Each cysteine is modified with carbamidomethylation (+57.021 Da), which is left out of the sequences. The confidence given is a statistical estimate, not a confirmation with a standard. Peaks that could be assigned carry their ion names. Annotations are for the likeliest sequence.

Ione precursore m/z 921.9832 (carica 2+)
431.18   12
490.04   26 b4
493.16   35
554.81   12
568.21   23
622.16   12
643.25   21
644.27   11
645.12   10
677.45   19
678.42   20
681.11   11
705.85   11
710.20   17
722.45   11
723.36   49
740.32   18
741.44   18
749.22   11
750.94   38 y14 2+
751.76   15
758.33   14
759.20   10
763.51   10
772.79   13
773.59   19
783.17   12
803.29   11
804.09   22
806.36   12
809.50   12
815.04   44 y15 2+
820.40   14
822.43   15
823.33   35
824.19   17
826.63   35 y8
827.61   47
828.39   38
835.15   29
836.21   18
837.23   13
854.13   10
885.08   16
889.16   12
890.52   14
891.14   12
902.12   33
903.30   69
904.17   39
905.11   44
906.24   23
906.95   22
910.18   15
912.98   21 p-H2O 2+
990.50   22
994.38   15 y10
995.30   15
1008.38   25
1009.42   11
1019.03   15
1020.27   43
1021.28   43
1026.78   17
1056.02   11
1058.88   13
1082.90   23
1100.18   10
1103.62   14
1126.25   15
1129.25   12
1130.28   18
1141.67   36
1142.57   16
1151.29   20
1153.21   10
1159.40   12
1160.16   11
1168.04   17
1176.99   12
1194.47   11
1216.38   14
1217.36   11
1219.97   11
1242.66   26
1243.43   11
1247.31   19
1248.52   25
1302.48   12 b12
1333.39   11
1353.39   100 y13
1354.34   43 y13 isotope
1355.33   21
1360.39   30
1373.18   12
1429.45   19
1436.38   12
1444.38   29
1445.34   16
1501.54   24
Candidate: TIQFPFDAPPGMAPVVR
Est. probability: 95%
Formula: C86H131N21O22S | Calculated mass: 1841.9498 Da | Explained intensity: 16% | Bond coverage: 6 of 16 | Observed mass: 1841.952 Da

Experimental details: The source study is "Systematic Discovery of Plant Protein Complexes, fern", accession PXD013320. Sample source (organism): Ceratopteris richardii. Recorded for this sample: run type: fraction series; material: frond extract; extract: native extract, size exclusion chromatography. Protease used: trypsin. Note that the instrument was Orbitrap Fusion. Fragment tolerance: 0.5 m/z.